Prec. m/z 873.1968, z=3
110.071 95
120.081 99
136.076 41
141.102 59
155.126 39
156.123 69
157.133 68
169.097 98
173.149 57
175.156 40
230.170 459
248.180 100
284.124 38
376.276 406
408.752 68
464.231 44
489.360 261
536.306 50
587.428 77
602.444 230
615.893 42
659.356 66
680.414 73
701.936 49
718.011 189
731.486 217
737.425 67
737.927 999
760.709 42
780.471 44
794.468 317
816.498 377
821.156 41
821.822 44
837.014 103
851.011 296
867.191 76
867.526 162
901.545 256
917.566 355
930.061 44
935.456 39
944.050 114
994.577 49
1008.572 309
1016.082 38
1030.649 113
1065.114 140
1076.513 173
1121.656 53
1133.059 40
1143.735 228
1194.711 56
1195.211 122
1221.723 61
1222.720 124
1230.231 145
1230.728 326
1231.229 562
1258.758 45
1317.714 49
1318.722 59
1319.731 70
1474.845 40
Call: [TMT6plex]-K[TMT6plex]NN[Deamidated]GK[TMT6plex]EDLIWEILK[TMT6plex] (99%)
Modified residues: a TMT 6/10/11-plex tag on the N-terminus, a TMT 6/10/11-plex tag on K1, deamidation on N3, a TMT 6/10/11-plex tag on K5 and a TMT 6/10/11-plex tag on K14 | Bond coverage: 11 of 13 | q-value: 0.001 | Neutral mass: 2616.569 Da | Stretches of unproven order: N2-N3, G4-K5
Marked peaks: {"230.170": "intact tag", "376.276": "y1", "408.752": "b3^2", "489.360": "y2", "587.428": "b1", "602.444": "y3", "615.893": "b5^2", "659.356": "int(N[Deamidated]GK[TMT6plex]E)", "680.414": "b6^2", "731.486": "y4", "737.927": "b7^2", "794.468": "b8^2", "816.498": "b3", "851.011": "b9^2", "867.191": "p-18^3", "867.526": "p-17^3", "901.545": "y11^2", "917.566": "y5", "944.050": "b10^2", "1008.572": "b11^2", "1016.082": "y13^2", "1030.649": "y6", "1065.114": "b12^2", "1121.656": "b13^2", "1143.735": "y7", "1258.758": "y8", "1474.845": "b7"}

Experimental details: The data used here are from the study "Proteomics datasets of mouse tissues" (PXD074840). Source organism: Mus musculus. Sample conditions: strain: C57BL/6N; sex: male and female mixed in TMT set. The digest was prepared with trypsin. Precursors were fragmented using HCD; instrument: Orbitrap Exploris 240.